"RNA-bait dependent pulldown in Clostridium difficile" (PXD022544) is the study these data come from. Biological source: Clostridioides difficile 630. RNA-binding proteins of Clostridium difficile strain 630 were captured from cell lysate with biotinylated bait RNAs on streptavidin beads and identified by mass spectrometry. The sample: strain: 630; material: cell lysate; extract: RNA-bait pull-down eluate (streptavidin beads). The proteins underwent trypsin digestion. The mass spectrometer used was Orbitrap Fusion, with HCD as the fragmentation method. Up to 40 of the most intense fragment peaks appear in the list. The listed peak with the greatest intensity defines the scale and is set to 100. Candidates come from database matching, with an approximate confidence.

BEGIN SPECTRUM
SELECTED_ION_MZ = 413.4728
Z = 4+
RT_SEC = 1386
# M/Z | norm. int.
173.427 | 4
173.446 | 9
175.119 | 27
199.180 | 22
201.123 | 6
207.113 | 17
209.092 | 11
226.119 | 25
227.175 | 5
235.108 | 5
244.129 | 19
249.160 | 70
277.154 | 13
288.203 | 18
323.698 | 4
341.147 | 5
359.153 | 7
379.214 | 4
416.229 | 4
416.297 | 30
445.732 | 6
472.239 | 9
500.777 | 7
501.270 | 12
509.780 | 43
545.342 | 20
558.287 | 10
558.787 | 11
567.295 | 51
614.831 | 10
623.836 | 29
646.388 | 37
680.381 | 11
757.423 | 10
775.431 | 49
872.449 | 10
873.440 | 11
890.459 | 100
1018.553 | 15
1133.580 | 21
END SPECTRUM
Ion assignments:
175.119  y1+ +R
288.203  y2+ +I
416.297  y3+ +K
545.342  y4+ +E
646.388  y5+ +T
323.698  y5++
775.431  y6+ +E
890.459  y7+ +D
445.732  y7++
1018.553  y8+ +K
509.780  y8++
1133.580  y9+ +D
567.295  y9++
623.836  y10++ +L
416.229  y10+++
680.381  y11++ +L
757.423  y6-H2O+
379.214  y6-H2O++
872.449  y7-H2O+
873.440  y7-NH3+
500.777  y8-H2O++
501.270  y8-NH3++
558.287  y9-H2O++
614.831  y10-H2O++
199.180  internal-LL-CO
207.113  internal-AY-CO
227.175  internal-LL
235.108  internal-AY
244.129  internal-DK
249.160  internal-YL-CO
277.154  internal-YL
359.153  internal-DKD
472.239  internal-LDKD
558.787  y9-H2O++ M+1
Putative peptide: GAYLLDKDETEKIR
Confidence in the match: almost certain
Monoisotopic mass: 1649.8625 Da | Precursor mass error: -0.2 ppm | Matched intensity: 92% | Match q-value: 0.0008 | Source protein: Aldehyde-alcohol dehydrogenase (adhE1, Q184F6) | Residues: 273-286 | Taxon: Clostridioides difficile | Neutral mass: 1649.862 Da